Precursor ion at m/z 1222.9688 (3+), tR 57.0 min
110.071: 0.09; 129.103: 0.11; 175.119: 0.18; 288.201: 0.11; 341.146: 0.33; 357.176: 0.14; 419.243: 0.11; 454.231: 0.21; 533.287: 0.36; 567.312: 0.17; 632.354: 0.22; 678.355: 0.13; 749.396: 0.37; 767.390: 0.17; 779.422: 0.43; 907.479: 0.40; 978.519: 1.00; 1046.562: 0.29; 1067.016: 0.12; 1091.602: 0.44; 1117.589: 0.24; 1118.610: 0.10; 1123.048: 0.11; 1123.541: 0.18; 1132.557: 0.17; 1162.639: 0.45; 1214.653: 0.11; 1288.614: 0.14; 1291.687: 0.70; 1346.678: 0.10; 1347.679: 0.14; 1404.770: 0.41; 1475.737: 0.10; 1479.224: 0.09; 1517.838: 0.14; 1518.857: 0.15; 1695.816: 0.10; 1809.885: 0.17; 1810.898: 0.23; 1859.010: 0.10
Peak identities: 175.119 (y1); 288.201 (y2); 419.243 (y3); 533.287 (y4); 632.354 (y5); 779.422 (y6); 907.479 (y7); 978.519 (y8); 1091.602 (y9); 1162.639 (y10); 1291.687 (y11); 1404.770 (y12); 1517.838 (y13); 357.176 (b4); 678.355 (b7); 749.396 (b8); 1046.562 (b11); 1117.589 (b12); 1475.737 (b15); 1695.816 (b17); 1809.885 (b18); 1288.614 (b25++); 1123.048 (b22-H2O++); 1123.541 (b22-NH3++); 341.146 (PDQ internal); 454.231 (PDQL internal); 567.312 (PDQLI internal); 110.071 (immonium H); 1810.898 (b18 M+1)
Top candidate: GAEVIAHAPSIATQEYGNPDQLIEAIAQFVNMLR (confidence 0.90)
Modified residues: none | Formula: C162H256N44O51S | Calculated monoisotopic mass: 3665.8512 Da | Backbone bonds with an ion: 21 of 33 | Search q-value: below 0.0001 | Source protein: ROK family protein (Amuc_0097, B2ULP8) | Protein positions: 25-58 | Taxon: Akkermansia muciniphila | Neutral mass: 3665.885 Da | Order not fixed by the main ion series: G1-V4, I5-H7, P9-I11, T13-E15, Y16-G17, P19-Q21

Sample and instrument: This one is from Akkermansia muciniphila ATCC BAA-835. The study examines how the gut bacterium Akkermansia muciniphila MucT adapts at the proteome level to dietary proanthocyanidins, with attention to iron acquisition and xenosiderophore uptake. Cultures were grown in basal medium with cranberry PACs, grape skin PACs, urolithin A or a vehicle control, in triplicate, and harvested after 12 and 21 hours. Sample details: strain: MucT (ATCC BAA-835); material: cells; medium: basal medium; treatment: vehicle control; time: 21 h. Digestion: trypsin. Recorded with HCD fragmentation (instrument: Orbitrap Exploris 480).